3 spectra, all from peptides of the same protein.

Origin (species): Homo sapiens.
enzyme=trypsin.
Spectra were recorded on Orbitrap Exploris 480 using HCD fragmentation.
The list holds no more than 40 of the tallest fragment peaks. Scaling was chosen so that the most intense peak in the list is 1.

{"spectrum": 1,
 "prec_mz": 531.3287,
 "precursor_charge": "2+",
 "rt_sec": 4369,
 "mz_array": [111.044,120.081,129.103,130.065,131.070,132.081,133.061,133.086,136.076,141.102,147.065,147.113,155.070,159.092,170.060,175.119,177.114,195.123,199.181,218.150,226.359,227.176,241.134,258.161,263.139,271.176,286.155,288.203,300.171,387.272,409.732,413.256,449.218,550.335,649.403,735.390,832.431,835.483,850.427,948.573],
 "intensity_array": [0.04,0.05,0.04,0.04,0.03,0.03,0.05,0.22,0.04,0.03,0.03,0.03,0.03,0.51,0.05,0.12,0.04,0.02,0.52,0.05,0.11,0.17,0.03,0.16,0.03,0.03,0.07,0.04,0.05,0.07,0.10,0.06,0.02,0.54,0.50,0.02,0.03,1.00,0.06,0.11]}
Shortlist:
#1 LLWVYVIR | 0.99
Peak identities:
| m/z | ion |
|---|---|
| 175.119 | y_1+ |
| 288.203 | y_2+ |
| 387.272 | y_3+ |
| 550.335 | y_4+ |
| 649.403 | y_5+ |
| 835.483 | y_6+ |
| 948.573 | y_7+ |
| 227.176 | b_2+ |
| 413.256 | b_3+ |
| 271.176 | y_2-NH3+ |
| 409.732 | y_6-NH3++ |
| 199.181 | a_2+ |
| 258.161 | int. WV-CO |
| 263.139 | int. VY |
| 286.155 | int. WV |
| 300.171 | int. LW |
| 449.218 | int. WVY |
| 136.076 | Imm-Y |
| 159.092 | Imm-W |

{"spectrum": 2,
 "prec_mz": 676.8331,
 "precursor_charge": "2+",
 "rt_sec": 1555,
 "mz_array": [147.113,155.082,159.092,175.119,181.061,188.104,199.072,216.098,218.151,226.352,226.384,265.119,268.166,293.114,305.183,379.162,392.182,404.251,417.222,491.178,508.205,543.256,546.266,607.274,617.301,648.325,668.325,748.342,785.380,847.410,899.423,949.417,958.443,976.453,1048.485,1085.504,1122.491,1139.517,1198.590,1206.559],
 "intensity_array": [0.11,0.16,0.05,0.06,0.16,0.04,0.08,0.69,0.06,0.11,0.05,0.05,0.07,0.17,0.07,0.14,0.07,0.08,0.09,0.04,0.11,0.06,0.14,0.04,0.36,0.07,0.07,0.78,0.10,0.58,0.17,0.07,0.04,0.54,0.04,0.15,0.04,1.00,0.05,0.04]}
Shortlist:
#1 GPLWNHEDVSAK | 0.99
Peak identities:
| m/z | ion |
|---|---|
| 147.113 | y_1+ |
| 218.151 | y_2+ |
| 305.183 | y_3+ |
| 404.251 | y_4+ |
| 648.325 | y_6+ |
| 785.380 | y_7+ |
| 899.423 | y_8+ |
| 1085.504 | y_9+ |
| 543.256 | y_9++ |
| 1198.590 | y_10+ |
| 155.082 | b_2+ |
| 268.166 | b_3+ |
| 949.417 | b_8+ |
| 1048.485 | b_9+ |
| 1206.559 | b_11+ |
| 668.325 | precursor-NH3++ |
| 159.092 | Imm-W |
Further peaks fit a co-eluting peptide: SQYEVMAEQNR, charge 2, m/z 677.81; its peaks: y_1+ 175.119, b_2+ 216.098, b_3+ 379.162, y_3+ 417.222, b_4+ 508.205, y_4+ 546.266, b_5+ 607.274, y_5+ 617.301, y_6+ 748.342, y_7+ 847.410, y_8+ 976.453, y_9+ 1139.517

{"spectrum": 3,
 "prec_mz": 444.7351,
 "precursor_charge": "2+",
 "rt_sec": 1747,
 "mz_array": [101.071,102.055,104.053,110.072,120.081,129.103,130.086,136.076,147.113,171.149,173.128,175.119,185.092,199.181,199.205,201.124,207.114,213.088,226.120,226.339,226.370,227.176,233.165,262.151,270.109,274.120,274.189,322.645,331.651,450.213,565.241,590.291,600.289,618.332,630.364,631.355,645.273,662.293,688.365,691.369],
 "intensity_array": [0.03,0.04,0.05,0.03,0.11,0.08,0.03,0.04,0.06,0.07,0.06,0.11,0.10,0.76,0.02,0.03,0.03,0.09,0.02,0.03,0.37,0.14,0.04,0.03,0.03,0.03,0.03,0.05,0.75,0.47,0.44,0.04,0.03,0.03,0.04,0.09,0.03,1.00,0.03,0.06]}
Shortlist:
#1 LIPDGMSR | 0.98
Peak identities:
| m/z | ion |
|---|---|
| 175.119 | y_1+ |
| 262.151 | y_2+ |
| 450.213 | y_4+ |
| 565.241 | y_5+ |
| 662.293 | y_6+ |
| 331.651 | y_6++ |
| 227.176 | b_2+ |
| 274.120 | y_5-H2O++ |
| 645.273 | y_6-NH3+ |
| 322.645 | y_6-H2O++ |
| 199.181 | a_2+ |
| 185.092 | int. PD-CO |
| 213.088 | int. PD |
| 270.109 | int. PDG |
| 104.053 | Imm-M |

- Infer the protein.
  Protein furry homolog-like (FRYL, O94915).